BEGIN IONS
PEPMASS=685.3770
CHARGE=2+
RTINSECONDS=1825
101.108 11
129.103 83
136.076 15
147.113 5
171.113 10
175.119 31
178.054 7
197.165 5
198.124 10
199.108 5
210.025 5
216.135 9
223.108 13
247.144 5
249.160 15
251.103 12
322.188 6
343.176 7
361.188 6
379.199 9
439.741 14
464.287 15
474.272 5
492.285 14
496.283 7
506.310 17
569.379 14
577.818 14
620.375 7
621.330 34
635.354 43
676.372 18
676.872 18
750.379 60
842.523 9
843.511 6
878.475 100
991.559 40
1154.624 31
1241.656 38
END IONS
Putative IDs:
- KSYIKDEALFR	near certain
PTMs: none
Molecular formula: C63H100N16O18
Monoisotopic mass: 1368.7402 Da
Explained intensity: 78%
Protein match: Transaldolase (FUG_LOCUS55326, A0A4E9E673)
Location: 367-377
Organism: Gibberella zeae
Measured neutral mass: 1368.739 Da
Order taken from the database: A8-L9
Explained peaks: 101.108 = a1; 136.076 = Imm-Y; 175.119 = y1; 198.124 = b2-H2O; 199.108 = b2-NH3; 216.135 = b2; 223.108 = int. SY-CO; 251.103 = int. SY; 322.188 = y2; 361.188 = b3-H2O; 379.199 = b3; 439.741 = y7^2+; 464.287 = a4; 474.272 = b4-H2O; 492.285 = b4; 496.283 = y8^2+; 506.310 = y4; 577.818 = y9^2+; 620.375 = b5; 621.330 = y10^2+; 635.354 = y5; 676.372 = prec-H2O^2+; 676.872 = prec-NH3^2+; 750.379 = y6; 878.475 = y7; 991.559 = y8; 1154.624 = y9; 1241.656 = y10

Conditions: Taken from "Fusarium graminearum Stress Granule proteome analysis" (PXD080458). Taxonomy: Fusarium graminearum. Sample details: extract: stress granule-enriched fraction. Proteolysis was carried out with trypsin. For these measurements the instrument was Q Exactive.